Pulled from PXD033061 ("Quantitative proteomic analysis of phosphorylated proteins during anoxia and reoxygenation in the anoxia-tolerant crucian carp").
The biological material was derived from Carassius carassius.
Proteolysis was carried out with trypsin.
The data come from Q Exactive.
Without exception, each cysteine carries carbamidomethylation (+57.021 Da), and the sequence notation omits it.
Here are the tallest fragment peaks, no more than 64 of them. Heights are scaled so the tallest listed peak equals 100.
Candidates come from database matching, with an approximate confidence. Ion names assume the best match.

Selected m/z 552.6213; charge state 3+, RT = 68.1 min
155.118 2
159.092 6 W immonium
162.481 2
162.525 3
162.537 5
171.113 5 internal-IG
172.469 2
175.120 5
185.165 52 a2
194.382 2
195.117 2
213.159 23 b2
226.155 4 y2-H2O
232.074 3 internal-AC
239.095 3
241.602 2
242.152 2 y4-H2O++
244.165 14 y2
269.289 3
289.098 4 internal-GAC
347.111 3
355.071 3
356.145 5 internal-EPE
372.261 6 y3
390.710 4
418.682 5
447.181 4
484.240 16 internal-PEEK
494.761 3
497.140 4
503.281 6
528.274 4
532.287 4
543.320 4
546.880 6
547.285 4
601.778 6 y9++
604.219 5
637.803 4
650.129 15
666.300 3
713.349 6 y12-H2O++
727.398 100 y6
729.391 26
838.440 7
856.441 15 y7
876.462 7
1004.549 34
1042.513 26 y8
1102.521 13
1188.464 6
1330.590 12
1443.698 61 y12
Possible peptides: {"LVIGACWEPEEKPK": "confident"}
PTMs: only the fixed ones
Elemental formula: C75H118N18O22S
Calculated mass: 1654.8389 Da
Precursor mass error: +1.9 ppm
Cleavages seen: 7 of 13
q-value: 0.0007
Protein: Calsyntenin-3 (LOC113059960, A0A6P6LIP7)
Observed mass: 1654.842 Da